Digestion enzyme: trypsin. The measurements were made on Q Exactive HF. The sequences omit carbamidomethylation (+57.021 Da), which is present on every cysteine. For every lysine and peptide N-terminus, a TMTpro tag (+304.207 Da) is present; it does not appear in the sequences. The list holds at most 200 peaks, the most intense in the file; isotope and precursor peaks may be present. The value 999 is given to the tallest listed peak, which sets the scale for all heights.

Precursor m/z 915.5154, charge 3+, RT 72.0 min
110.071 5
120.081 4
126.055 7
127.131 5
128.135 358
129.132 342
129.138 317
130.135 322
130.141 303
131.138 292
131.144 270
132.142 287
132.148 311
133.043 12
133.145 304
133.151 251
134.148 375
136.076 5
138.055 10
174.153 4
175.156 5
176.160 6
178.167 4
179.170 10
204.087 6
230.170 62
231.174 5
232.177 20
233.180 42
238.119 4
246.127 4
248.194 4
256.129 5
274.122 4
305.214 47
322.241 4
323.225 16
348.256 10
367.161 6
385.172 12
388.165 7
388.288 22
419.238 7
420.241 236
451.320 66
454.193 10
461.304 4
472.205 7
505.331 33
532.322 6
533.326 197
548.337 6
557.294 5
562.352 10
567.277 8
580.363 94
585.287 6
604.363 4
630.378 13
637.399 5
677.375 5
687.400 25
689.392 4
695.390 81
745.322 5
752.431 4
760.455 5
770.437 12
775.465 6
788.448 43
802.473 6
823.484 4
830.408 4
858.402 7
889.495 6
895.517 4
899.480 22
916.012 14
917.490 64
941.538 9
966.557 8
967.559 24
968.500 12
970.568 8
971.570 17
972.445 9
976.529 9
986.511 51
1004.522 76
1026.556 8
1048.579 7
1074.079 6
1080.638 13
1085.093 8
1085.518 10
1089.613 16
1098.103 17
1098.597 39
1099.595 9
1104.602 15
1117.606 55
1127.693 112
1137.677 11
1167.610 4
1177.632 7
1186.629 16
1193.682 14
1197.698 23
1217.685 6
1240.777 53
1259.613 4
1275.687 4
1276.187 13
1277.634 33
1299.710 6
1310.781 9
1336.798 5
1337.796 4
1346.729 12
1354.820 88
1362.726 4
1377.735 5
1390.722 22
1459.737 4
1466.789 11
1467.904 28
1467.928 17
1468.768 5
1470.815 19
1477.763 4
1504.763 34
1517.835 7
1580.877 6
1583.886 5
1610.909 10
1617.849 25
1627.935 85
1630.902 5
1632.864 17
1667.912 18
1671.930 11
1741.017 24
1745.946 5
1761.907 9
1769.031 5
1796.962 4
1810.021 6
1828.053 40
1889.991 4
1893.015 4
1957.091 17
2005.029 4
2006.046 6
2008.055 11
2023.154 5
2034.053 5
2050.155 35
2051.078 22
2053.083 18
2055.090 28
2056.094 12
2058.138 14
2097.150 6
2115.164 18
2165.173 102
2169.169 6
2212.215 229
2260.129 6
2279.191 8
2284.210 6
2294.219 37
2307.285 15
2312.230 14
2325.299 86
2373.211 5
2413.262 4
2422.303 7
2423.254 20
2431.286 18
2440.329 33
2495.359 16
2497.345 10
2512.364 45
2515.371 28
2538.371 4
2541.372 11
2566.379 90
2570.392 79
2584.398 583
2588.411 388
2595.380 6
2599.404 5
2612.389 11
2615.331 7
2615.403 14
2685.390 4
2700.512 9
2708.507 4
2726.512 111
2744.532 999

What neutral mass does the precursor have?
Result 2743.524 Da; calc: (m/z − 1.00728) × 3.

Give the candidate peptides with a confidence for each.
DLPGTESICLNIKDEK
Reliability: 0.99

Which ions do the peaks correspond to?
127.13 reporter, 128.14 reporter, 129.13 reporter, 129.14 reporter, 130.14 reporter, 130.14 reporter, 131.14 reporter, 131.14 reporter, 132.14 reporter, 132.15 reporter, 133.04 immonium C(cam), 133.15 reporter, 133.15 reporter, 134.15 reporter, 238.12 internal-PGT-H2O, 246.13 internal-IC-CO, 256.13 internal-PGT, 274.12 internal-IC, 305.21 whole tag, 385.17 internal-PGTE, 388.17 internal-CLN, 420.24 b1, 451.32 y1, 472.21 internal-PGTES, 505.33 a2, 533.33 b2, 548.34 internal-KD, 562.35 y2-H2O, 580.36 y2, 585.29 internal-PGTESI, 630.38 b3, 677.38 y3-H2O, 687.40 b4, 695.39 y3, 760.46 a5, 770.44 b5-H2O, 775.47 internal-NIKD, 788.45 b5, 889.50 a6, 899.48 b6-H2O, 917.49 b6, 976.53 a7, 986.51 b7-H2O, 1004.52 b7, 1074.08 b14-H2O^2+, 1089.61 a8, 1098.10 y14-NH3^2+, 1098.60 y14-NH3^2+ iso1, 1117.61 b8, 1127.69 y4, 1240.78 y5, 1277.63 b9, 1336.80 y6-H2O, 1337.80 y6-H2O iso1, 1354.82 y6, 1362.73 a10, 1390.72 b10, 1467.90 y7, 1504.76 b11, 1610.91 y8-NH3, 1617.85 b12, 1627.94 y8, 1741.02 y9, 1828.05 y10, 1957.09 y11, 2050.16 b13, 2058.14 y12, 2097.15 y13-H2O, 2115.16 y13, 2165.17 b14, 2212.22 y14, 2294.22 b15, 2307.29 y15-H2O, 2325.30 y15, 2744.53 precursor

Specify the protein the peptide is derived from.
PNMA family member 8B (Pnma8b, D3ZQN3), residues 266 to 281.

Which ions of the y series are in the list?
y1, y2, y3, y4, y5, y6, y7, y8, y9, y10, y11, y12, y13, y14 and y15.